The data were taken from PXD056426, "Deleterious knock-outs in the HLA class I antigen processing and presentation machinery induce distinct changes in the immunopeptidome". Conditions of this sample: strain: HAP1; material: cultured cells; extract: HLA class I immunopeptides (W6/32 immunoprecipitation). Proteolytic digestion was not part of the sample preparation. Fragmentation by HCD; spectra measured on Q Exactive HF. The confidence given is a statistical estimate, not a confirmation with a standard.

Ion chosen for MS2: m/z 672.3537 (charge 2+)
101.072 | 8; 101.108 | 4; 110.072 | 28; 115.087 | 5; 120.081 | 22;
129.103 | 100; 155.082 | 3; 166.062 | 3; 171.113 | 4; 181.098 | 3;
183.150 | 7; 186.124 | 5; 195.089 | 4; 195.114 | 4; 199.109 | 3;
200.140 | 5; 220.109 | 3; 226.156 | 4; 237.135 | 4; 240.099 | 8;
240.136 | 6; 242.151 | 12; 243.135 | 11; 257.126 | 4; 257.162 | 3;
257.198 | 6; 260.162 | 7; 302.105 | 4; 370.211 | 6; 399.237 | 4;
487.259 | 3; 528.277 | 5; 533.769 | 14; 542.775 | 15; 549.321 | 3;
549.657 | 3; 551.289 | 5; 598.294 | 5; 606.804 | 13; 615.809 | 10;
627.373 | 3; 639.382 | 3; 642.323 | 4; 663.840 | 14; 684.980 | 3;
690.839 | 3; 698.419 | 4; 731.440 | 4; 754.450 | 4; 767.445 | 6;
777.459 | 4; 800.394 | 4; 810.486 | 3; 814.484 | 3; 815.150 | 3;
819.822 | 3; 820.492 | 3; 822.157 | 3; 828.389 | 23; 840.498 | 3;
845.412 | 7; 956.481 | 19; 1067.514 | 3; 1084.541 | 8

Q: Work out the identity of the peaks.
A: Q immonium = 101.072 | K immonium = 101.108 | y2-H2O = 242.151 | y2-NH3 = 243.135 | y2 = 260.162 | y3-H2O = 370.211 | b3 = 399.237 | b4 = 528.277 | b9-H2O^2+ = 533.769 | b9^2+ = 542.775 | b10-NH3^2+ = 598.294 | b10^2+ = 606.804 | b5 = 642.323 | precursor-NH3^2+ = 663.840 | a7 = 800.394 | b7 = 828.389 | b8 = 956.481 | b9-NH3 = 1067.514 | b9 = 1084.541

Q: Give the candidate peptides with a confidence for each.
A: {"RELENGEKQQL": "99%"}

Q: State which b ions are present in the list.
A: b3, b4, b5, b7, b8, b9 and b10.

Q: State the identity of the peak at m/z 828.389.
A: The peak at m/z 828.389 is b7: the first 7 residues (RELENGE), charge 1+.